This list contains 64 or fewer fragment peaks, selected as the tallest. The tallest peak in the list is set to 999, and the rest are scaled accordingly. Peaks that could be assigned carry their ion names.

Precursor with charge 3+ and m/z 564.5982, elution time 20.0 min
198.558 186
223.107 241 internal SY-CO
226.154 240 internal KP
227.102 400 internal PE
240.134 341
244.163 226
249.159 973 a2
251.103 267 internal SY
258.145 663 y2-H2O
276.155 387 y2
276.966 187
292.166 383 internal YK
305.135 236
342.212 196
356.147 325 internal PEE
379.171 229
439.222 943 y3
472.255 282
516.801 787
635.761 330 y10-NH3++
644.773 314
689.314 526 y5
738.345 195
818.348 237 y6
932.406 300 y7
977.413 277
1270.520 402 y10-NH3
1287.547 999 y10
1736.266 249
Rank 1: LYKPEENESYYEK
Reliability: almost certain, 99%
Specificity: one end was not made by the enzyme

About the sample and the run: The proteins underwent trypsin digestion. Dissociation method: HCD.